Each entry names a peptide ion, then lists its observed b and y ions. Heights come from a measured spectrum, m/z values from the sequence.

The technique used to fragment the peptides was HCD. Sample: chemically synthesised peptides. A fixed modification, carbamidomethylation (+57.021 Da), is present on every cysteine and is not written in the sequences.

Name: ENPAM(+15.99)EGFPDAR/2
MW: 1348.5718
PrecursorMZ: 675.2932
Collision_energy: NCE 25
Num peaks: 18
175.1190 3 y1
244.0928 7 b2
246.1561 15 y2
341.1456 1 b3
361.1830 2 y3
412.1827 3 b4
458.2358 23 y4
469.7055 2 y8++
553.7504 100 y10++
559.2181 1 b5
605.3042 5 y5
610.7719 2 y11++
662.3256 12 y6
791.3682 11 y7
892.3505 3 b8
938.4036 9 y8
1009.4407 3 y9
1106.4935 10 y10

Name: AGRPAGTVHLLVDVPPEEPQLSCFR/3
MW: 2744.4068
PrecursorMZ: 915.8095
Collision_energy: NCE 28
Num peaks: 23
175.1190 3 y1
424.2303 20 b9++
454.2263 2 y7++
480.7723 35 b10++
537.3143 24 b11++
586.8486 18 b12++
631.7953 4 y10++
644.3621 100 b13++
680.3217 84 y11++
693.8962 31 b14++
710.3944 6 b8
729.8559 2 y12++
742.4226 6 b15++
847.4533 6 b9
907.4454 15 y7
1036.4880 3 y8
1262.5834 11 y10
1287.7168 11 b13
1359.6361 46 y11
1386.7852 18 b14
1458.7046 4 y12
1573.7316 4 y13
1672.7999 2 y14

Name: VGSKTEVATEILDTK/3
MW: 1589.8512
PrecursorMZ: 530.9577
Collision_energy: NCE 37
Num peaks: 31
147.1128 21 y1
157.0972 11 b2
237.1396 2 b5++
238.6394 1 y4++
244.1292 2 b3
248.1605 100 y2
295.1814 1 y5++
301.6609 3 b6++
351.1951 2 b7++
363.1874 42 y3
372.2242 5 b4
386.7136 1 b8++
445.7451 1 y8++
473.2718 6 b5
476.2715 49 y4
558.3008 2 b11++
589.3555 44 y5
602.3144 39 b6
610.3245 1 y11++
674.3719 4 y12++
701.3828 30 b7
718.3981 24 y6
746.3987 1 y14++
772.4199 12 b8
819.4458 21 y7
873.4677 4 b9
890.4829 9 y8
989.5513 2 y9
1002.5102 3 b10
1118.5940 1 y10
1219.6416 3 y11

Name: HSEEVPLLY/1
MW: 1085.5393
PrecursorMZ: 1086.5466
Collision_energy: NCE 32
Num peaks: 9
225.0982 50 b2
295.1652 6 y2
354.1408 16 b3
483.1834 100 b4
505.3021 15 y4
582.2518 77 b5
679.3046 4 b6
792.3887 7 b7
905.4727 8 b8

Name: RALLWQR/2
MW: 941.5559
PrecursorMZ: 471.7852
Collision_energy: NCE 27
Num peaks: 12
175.1190 100 y1
228.1455 3 b2
303.1775 8 y2
320.7001 12 b5++
341.2296 11 b3
454.3136 69 b4
489.2568 16 y3
602.3409 17 y4
640.3929 76 b5
715.4250 36 y5
768.4515 81 b6
786.4621 95 y6

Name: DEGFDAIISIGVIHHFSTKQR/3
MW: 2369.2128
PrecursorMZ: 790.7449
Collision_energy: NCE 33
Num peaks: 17
175.1190 57 y1
245.0768 55 b2
302.0983 65 b3
452.2434 20 y7++
619.3522 16 y5
655.3598 39 y11++
711.9019 16 y12++
755.4178 82 y13++
766.4206 35 y6
811.9599 100 y14++
868.5020 27 y15++
903.4796 52 y7
904.0205 48 y16++
961.5340 56 y17++
1040.5385 60 y8
1063.5789 29 y19++
1153.6226 24 y9